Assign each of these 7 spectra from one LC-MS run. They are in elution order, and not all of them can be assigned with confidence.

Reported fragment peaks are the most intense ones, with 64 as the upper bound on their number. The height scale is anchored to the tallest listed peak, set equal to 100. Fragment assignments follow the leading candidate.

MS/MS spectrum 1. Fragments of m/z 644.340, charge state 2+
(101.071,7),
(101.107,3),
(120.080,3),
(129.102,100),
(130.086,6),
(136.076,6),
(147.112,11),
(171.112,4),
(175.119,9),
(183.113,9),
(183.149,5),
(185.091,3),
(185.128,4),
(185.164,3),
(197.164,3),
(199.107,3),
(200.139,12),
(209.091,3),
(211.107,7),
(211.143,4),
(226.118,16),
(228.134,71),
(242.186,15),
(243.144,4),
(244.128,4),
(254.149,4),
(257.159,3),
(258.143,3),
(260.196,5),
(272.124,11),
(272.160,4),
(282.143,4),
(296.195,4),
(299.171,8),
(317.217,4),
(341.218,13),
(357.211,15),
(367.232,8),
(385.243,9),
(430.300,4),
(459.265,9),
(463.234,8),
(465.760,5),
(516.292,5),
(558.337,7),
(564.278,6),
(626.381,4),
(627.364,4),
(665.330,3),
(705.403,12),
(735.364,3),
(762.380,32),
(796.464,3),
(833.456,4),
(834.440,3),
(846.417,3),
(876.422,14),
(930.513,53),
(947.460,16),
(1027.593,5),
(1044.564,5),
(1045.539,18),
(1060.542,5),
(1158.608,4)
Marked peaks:
147.112	y1 +K
463.234	y4 +GMQ
564.278	y5 +T
665.330	y6 +T
762.380	y7 +P
876.422	y8 +N
947.460	y9 +A
1060.542	y10 +I
228.134	b2 +LN
341.218	b3 +I
129.102	y1-H2O
130.086	y1-NH3
257.159	y2-H2O
258.143	y2-NH3
211.107	b2-NH3
200.139	a2
299.171	NIA internal
101.071	Imm-Q
101.107	Imm-K
Ranking:
- LNIANPTTGMQK (prob. 99%)

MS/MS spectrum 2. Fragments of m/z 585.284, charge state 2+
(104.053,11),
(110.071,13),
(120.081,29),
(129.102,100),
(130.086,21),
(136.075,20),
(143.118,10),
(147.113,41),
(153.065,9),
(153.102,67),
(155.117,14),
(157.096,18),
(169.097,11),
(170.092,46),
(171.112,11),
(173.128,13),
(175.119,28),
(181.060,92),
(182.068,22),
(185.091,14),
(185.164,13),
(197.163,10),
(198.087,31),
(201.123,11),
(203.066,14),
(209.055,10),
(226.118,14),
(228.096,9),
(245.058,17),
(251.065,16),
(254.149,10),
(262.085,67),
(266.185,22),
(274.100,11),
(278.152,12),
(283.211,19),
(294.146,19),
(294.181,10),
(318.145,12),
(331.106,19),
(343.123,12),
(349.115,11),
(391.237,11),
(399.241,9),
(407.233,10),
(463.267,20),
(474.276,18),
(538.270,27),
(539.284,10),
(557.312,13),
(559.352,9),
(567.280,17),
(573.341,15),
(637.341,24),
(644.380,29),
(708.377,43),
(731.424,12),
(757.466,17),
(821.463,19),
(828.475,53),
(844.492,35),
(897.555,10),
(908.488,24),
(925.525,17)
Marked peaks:
147.113	y1 +K
278.152	y2 +M
391.237	y3 +L
538.270	y4 +M(ox)
637.341	y5 +V
708.377	y6 +A
821.463	y7 +L
908.488	y8 +S
262.085	b2 +NM(ox)
349.115	b3 +S
129.102	y1-H2O
130.086	y1-NH3
474.276	y4-CH4SO
573.341	y5-CH4SO
644.380	y6-CH4SO
757.466	y7-CH4SO
844.492	y8-CH4SO
198.087	b2-CH4SO
245.058	b2-NH3
331.106	b3-H2O
318.145	AVM(ox) internal
104.053	Imm-M
Ranking:
- NM(ox)SLAVM(ox)LMK (prob. 55%)
- NM(ox)SLAVMLM(ox)K (prob. 35%)

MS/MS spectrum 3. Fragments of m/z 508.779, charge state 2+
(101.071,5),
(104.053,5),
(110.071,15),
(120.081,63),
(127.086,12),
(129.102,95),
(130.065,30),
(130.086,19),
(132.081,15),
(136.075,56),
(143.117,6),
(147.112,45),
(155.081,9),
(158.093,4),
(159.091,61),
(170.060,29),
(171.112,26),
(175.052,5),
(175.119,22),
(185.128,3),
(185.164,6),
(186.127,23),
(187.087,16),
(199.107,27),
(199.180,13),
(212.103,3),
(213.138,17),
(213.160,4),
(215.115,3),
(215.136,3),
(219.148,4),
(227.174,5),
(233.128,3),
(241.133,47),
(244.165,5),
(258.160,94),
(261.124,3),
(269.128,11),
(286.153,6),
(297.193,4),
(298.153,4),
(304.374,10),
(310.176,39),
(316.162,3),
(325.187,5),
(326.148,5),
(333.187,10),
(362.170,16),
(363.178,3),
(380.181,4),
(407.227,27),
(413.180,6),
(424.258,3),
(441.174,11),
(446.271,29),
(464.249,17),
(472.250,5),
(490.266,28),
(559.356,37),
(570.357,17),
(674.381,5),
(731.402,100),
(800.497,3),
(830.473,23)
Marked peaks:
175.119	y1 +R
333.187	y3 +TG
446.271	y4 +I
559.356	y5 +I
674.381	y6 +D
731.402	y7 +G
830.473	y8 +V
286.153	b2 +WV
158.093	y1-NH3
215.115	y2-NH3
316.162	y3-NH3
407.227	y8-NH3^2
258.160	a2
159.091	Imm-W
Ranking:
- WVGDIITGR (prob. 99%)

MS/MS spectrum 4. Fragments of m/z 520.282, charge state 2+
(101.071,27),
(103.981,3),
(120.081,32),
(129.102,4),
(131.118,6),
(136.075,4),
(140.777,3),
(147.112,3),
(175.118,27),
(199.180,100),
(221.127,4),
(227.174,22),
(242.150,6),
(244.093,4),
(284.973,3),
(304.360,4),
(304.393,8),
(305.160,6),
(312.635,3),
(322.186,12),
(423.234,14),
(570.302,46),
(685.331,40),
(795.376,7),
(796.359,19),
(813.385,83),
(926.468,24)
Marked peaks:
175.118	y1 +R
322.186	y2 +F
423.234	y3 +T
570.302	y4 +F
685.331	y5 +D
813.385	y6 +Q
926.468	y7 +L
227.174	b2 +IL
305.160	y2-NH3
795.376	y6-H2O
796.359	y6-NH3
199.180	a2
242.150	LQ internal
244.093	QD internal
101.071	Imm-Q
120.081	Imm-F
Ranking:
- ILQDFTFR (prob. 99%)

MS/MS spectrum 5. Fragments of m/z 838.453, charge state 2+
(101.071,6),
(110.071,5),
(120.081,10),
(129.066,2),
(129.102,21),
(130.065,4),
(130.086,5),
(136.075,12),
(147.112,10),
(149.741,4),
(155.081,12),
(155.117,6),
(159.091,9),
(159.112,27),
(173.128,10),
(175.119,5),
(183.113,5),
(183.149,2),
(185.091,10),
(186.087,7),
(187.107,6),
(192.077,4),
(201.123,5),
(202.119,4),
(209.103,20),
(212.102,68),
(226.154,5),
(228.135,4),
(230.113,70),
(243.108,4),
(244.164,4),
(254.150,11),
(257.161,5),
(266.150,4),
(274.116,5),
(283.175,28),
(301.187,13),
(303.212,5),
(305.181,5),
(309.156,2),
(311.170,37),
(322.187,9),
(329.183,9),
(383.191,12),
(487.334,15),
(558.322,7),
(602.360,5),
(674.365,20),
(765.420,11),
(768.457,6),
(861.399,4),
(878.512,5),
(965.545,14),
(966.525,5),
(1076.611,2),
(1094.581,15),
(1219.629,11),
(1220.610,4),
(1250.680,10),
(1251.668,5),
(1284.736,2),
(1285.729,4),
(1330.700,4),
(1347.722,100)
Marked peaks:
147.112	y1 +K
303.212	y2 +R
487.334	y4 +AI
602.360	y5 +D
765.420	y6 +Y
878.512	y7 +L
965.545	y8 +S
1094.581	y9 +E
1250.680	y11 +GV
1347.722	y12 +P
674.365	y12^2
129.066	b2 +GA
230.113	b3 +T
329.183	b4 +V
129.102	y1-H2O
130.086	y1-NH3
1330.700	y12-NH3
212.102	b3-H2O
311.170	b4-H2O
101.071	a2
202.119	a3
301.187	a4
155.081	PG internal
173.128	TV-CO internal
183.113	TV-H2O internal
201.123	TV internal
254.150	VPG internal
383.191	PGVE internal
136.075	Imm-Y
Ranking:
- GATVPGVESLYDAIRK (prob. 99%)

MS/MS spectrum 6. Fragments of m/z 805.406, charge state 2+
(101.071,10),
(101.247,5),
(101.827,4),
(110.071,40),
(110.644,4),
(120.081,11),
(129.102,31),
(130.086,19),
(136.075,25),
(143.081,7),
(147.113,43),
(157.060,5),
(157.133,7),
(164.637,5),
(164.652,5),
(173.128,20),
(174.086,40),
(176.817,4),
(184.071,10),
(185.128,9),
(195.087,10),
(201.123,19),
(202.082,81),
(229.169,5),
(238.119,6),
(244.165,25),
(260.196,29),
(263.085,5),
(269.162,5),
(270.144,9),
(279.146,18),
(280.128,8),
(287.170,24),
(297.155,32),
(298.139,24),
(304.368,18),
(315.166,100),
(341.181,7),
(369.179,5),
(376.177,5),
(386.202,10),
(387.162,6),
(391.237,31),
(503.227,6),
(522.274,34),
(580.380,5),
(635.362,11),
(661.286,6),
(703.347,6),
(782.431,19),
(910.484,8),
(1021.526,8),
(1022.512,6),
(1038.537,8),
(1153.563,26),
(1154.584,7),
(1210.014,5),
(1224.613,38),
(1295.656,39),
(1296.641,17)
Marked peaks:
147.113	y1 +K
260.196	y2 +L
391.237	y3 +M
522.274	y4 +M
635.362	y5 +L
782.431	y6 +F
910.484	y7 +Q
1038.537	y8 +Q
1153.563	y9 +D
1224.613	y10 +A
1295.656	y11 +A
202.082	b2 +NS
315.166	b3 +L
386.202	b4 +A
129.102	y1-H2O
130.086	y1-NH3
1021.526	y8-NH3
184.071	b2-H2O
297.155	b3-H2O
298.139	b3-NH3
369.179	b4-NH3
174.086	a2
287.170	a3
143.081	AA internal
157.133	LA-CO internal
173.128	SL-CO internal
185.128	LA internal
201.123	SL internal
263.085	MM internal
101.071	Imm-Q
120.081	Imm-F
Ranking:
- NSLAADQQFLMMLK (prob. 99%)

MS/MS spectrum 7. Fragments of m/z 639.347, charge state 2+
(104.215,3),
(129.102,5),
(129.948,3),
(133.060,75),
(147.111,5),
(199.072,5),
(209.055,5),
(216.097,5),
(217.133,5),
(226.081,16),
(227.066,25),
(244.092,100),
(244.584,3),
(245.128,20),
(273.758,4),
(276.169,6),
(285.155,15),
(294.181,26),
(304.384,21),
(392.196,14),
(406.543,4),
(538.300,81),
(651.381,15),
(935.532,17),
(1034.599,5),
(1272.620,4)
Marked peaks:
147.111	y1 +K
294.181	y2 +F
538.300	y4 +PF
651.381	y5 +L
935.532	y8 +NGI
1034.599	y9 +V
244.092	b2 +DQ
129.102	y1-H2O
276.169	y2-H2O
226.081	b2-H2O
227.066	b2-NH3
216.097	a2
217.133	PF-CO internal
245.128	PF internal
285.155	NGI internal
392.196	PFF internal
Ranking:
- DQVNGILPFFK (prob. 99%)

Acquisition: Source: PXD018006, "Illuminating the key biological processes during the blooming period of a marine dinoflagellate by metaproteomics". The analysed material came from Prorocentrum donghaiense. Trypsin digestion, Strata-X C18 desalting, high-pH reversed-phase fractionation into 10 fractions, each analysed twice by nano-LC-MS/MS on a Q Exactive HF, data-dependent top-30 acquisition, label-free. Digestion was done with trypsin. Tandem mass spectra were obtained on Q Exactive HF by means of HCD fragmentation.